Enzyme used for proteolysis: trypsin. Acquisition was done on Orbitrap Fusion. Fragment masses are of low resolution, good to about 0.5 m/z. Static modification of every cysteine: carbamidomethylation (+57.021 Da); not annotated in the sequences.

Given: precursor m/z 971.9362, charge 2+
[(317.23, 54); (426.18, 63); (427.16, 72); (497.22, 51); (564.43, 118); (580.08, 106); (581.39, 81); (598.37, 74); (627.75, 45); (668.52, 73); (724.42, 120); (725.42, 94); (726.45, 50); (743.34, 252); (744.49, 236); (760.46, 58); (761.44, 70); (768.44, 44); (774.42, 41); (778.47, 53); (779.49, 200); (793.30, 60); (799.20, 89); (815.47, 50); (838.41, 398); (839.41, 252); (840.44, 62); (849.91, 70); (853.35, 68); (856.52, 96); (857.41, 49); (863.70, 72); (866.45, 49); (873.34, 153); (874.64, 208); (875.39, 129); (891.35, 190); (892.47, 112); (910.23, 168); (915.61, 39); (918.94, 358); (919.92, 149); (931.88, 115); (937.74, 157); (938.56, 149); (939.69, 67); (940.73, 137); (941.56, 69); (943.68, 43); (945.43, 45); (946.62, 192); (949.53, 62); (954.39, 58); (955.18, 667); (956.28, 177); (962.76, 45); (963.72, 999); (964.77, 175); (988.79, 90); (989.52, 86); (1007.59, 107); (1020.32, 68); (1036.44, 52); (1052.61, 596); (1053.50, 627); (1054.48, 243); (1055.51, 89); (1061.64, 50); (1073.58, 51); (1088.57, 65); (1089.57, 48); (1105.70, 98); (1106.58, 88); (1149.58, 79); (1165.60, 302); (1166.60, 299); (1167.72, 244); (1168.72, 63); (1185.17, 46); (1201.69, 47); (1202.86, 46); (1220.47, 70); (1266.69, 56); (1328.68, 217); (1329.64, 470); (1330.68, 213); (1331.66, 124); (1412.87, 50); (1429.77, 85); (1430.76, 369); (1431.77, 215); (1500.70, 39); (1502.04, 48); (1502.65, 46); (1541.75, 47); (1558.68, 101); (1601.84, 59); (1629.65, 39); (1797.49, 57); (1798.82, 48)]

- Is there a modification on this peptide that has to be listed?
  Yes; oxidation on M16.

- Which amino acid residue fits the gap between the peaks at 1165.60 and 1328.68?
  The gap amounts to 163.08; the matching residue is tyrosine (Y) at residue mass 163.06.

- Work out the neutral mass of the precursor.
  1941.858 Da, calculated as (m/z − 1.00728) × 2.

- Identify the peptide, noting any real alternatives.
  * QADAGATYIDVNCGNM(ox)VK - 99%

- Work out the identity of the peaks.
  y5 564.43; y6 724.42; y7 838.41; y9 1052.61; y10 1165.60; y11 1328.68; y12 1429.77; y13 1500.70; y14^2+ 779.49; b8 778.47; b9 891.35; b11 1105.70; b5-NH3 426.18; b6-NH3 497.22; b7-NH3 598.37; b8-H2O 760.46; b8-NH3 761.44; b10-NH3 989.52; b11-NH3 1088.57; b12-H2O 1201.69; y7 13C 839.41; b9 13C 892.47; b11-NH3 13C 1089.57

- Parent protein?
  Methyltransferase-II (A0A191T864), residues 35 to 52; number of other genes with the same peptide: 3.

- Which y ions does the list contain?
  y5, y6, y7, y9, y10, y11, y12, y13 and y14.

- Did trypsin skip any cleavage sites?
  It has none.